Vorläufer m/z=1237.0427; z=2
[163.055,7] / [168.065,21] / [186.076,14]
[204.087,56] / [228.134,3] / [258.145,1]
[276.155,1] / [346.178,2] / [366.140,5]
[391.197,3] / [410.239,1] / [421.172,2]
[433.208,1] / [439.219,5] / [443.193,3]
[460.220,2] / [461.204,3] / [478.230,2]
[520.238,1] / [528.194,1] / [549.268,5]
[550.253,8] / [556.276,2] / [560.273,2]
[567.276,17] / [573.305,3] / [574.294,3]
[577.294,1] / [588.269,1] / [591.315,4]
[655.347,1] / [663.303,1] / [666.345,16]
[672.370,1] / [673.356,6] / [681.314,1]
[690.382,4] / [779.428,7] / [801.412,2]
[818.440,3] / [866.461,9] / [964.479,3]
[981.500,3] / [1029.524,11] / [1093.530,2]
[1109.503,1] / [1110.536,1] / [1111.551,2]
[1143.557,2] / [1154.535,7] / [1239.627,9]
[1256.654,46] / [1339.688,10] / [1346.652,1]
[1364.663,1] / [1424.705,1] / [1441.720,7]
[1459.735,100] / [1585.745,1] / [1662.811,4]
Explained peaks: 276.155: y2 +EK | 439.219: y3 +Y | 567.276: y4 +Q | 666.345: y5 +V | 779.428: y6 +L | 866.461: y7 +S | 1029.524: y8 +Y | 1143.557: y9 +N | 228.134: b2 +LN | 391.197: b3 +Y | 478.230: b4 +S | 591.315: b5 +L | 690.382: b6 +V | 818.440: b7 +Q | 981.500: b8 +Y | 1110.536: b9 +E | 258.145: y2-18 | 549.268: y4-18 | 550.253: y4-17 | 460.220: b4-18 | 461.204: b4-17 | 573.305: b5-18 | 574.294: b5-17 | 672.370: b6-18 | 673.356: b6-17 | 801.412: b7-17 | 964.479: b8-17 | 1093.530: b9-17 | 168.065: HexNAc-2H2O oxonium | 186.076: HexNAc-H2O oxonium | 204.087: HexNAc oxonium | 366.140: HexHexNAc oxonium | 528.194: Hex2HexNAc oxonium | 1256.654: Y0 | 1459.735: Y1 | 1662.811: Y2 | 421.172: int(QYE) | 520.238: int(VQYE)
Proposed peptide: LN(+1216.42)YSLVQYEK (confidence 90%)
Calculated monoisotopic mass: 2472.0677 Da
Precursor error: +1.3 ppm
Measured neutral mass: 2472.071 Da
Order taken from the database: none

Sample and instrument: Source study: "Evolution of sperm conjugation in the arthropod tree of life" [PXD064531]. Sample details: organism: Cuerna striata; material: spermatostyles (pooled from several males); extract: SDS-PAGE gel slice, in-gel tryptic digest; fraction: gel slice 2. The digesting enzyme was trypsin. The peptides were measured on Orbitrap Fusion Lumos.